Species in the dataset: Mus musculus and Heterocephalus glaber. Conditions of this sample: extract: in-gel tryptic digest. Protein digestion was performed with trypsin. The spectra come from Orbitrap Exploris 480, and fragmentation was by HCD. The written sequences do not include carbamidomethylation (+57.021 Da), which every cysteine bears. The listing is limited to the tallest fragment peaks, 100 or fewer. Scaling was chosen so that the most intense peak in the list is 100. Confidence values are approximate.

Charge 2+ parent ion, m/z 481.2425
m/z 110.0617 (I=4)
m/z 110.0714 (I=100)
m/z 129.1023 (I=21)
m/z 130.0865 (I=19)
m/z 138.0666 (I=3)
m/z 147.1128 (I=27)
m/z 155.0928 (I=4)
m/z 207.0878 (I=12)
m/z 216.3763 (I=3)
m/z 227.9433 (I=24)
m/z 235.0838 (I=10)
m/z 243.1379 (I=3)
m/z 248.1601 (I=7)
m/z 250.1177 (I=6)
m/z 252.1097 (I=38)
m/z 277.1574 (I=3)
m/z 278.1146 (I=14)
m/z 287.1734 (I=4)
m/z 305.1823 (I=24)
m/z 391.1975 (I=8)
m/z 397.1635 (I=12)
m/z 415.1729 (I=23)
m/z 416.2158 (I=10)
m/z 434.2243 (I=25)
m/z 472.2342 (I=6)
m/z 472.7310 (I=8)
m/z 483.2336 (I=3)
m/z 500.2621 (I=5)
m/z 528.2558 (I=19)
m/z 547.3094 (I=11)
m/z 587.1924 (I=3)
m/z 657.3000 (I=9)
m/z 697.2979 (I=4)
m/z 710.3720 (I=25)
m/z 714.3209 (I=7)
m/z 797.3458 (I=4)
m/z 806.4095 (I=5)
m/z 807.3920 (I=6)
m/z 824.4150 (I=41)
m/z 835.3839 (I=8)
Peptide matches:
1) HNYIEGTK (prob. 99%)
PTMs: none
Formula: C42H64N12O14
Calculated monoisotopic mass: 960.4665 Da
Intensity explained: 87%
Bonds covered: 7 of 7
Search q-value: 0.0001
Precursor neutral mass: 960.470 Da
Order not shown by the fragments: none
Peak labels: immonium H = 110.0714 | y7 = 824.4150 | b2 = 252.1097 | y1 = 147.1128 | y4 = 434.2243 | y6 = 710.3720 | y3 = 305.1823 | b3 = 415.1729 | y1-H2O = 129.1023 | y1-NH3 = 130.0865 | b4 = 528.2558 | int. NY = 278.1146 | b3-H2O = 397.1635 | y5 = 547.3094 | b2-NH3 = 235.0838 | y4-H2O = 416.2158 | b5 = 657.3000 | int. NYI = 391.1975 | p-NH3^2 = 472.7310 | y2 = 248.1601 | b6 = 714.3209 | p-H2O^2 = 472.2342 | y7-NH3 = 807.3920 | int. NY-CO = 250.1177 | y7-H2O = 806.4095 | a4 = 500.2621 | y3-H2O = 287.1734 | b6-NH3 = 697.2979 | int. YI = 277.1574